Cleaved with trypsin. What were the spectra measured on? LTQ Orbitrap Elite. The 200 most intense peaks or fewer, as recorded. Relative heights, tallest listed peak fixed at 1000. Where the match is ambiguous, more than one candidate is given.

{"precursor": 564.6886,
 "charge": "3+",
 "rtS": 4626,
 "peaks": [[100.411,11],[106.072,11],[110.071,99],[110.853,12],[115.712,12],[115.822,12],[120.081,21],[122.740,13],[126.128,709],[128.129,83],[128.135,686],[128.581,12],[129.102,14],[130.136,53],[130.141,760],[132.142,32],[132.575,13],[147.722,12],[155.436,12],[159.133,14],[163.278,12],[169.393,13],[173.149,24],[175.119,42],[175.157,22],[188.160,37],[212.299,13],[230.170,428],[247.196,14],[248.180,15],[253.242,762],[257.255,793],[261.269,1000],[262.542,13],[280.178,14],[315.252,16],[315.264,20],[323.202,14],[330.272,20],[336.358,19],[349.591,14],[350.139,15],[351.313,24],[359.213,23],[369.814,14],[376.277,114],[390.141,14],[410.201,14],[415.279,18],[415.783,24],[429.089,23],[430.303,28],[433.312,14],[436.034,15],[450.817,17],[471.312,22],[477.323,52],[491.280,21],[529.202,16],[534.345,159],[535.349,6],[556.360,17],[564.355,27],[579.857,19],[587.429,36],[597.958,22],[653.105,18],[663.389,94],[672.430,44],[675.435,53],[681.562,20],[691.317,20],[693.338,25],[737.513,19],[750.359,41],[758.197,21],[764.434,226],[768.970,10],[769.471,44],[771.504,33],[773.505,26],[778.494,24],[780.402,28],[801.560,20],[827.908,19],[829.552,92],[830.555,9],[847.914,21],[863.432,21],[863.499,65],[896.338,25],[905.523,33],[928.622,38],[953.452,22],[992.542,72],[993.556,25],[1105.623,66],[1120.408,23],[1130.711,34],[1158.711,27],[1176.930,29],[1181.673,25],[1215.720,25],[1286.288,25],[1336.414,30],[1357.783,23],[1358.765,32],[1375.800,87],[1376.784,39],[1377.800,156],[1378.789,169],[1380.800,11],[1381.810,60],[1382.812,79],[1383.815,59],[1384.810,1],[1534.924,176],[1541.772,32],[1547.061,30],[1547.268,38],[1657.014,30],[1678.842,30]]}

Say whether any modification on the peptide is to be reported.
Yes. Present: a TMT 6/10/11-plex tag on the N-terminus, a TMT 6/10/11-plex tag on K1 and a TMT 6/10/11-plex tag on K9.

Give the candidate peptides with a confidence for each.
(tmt)-K(tmt)LEVTEGTK(tmt), 0.99

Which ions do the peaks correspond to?
376.277 = y1; 477.323 = y2; 534.345 = y3; 663.389 = y4; 764.434 = y5; 863.499 = y6; 992.542 = y7; 1105.623 = y8; 587.429 = b1; 829.552 = b3; 415.279 = b3(2+); 928.622 = b4; 1158.711 = b6; 579.857 = b6(2+); 1215.720 = b7; 801.560 = a3; 1130.711 = a6; 230.170 = tag ion; 126.128 = reporter; 128.129 = reporter; 128.135 = reporter; 130.136 = reporter; 130.141 = reporter; 535.349 = y3 iso1; 830.555 = b3 iso1

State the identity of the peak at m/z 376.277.
That peak, m/z 376.277, is y1: the last residue (K), charge 1+.